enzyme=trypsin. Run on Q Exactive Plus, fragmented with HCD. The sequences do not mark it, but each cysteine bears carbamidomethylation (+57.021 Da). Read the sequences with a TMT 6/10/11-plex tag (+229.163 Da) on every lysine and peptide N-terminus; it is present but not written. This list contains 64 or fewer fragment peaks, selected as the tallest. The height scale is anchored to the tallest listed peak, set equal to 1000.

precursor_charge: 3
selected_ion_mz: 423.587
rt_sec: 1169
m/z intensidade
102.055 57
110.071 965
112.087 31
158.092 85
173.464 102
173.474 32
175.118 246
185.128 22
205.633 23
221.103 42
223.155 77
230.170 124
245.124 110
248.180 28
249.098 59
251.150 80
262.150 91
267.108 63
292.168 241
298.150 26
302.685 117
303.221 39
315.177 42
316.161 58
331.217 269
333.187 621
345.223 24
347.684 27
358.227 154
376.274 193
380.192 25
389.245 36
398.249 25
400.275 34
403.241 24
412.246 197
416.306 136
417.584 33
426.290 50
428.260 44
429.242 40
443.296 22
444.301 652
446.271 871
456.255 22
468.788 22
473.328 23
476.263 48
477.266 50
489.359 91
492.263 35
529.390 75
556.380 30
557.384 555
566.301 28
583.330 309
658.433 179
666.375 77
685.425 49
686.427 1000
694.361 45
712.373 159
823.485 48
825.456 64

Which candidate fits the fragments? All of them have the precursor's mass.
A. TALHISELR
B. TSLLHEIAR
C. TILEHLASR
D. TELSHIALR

C, that is, TILEHLASR. b and y ions with a match: 2 for A, 2 for B, 15 for C and 2 for D.

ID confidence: firm, 99%
Peak annotations:
* 102.055 = E immonium
* 110.071 = H immonium
* 112.087 = R-17 immonium
* 158.092 = y1-17
* 175.118 = y1
* 185.128 = int. LA
* 223.155 = int. HL-28
* 230.170 = cleaved tag
* 245.124 = y2-17
* 249.098 = int. EH-18
* 251.150 = int. HL
* 262.150 = y2
* 267.108 = int. EH
* 292.168 = y5^2
* 303.221 = a1
* 315.177 = y3-18
* 316.161 = y3-17
* 331.217 = b1
* 333.187 = y3
* 347.684 = y6-18^2
* 380.192 = int. LEH
* 403.241 = b5-18^2
* 412.246 = b5^2
* 416.306 = a2
* 417.584 = p-18^3
* 426.290 = b2-18
* 428.260 = y4-18
* 429.242 = y4-17
* 444.301 = b2
* 446.271 = y4
* 468.788 = b6^2
* 529.390 = a3
* 557.384 = b3
* 566.301 = y5-17
* 583.330 = y5
* 658.433 = a4
* 686.427 = b4
* 694.361 = y6-18
* 712.373 = y6
* 823.485 = b5
* 825.456 = y7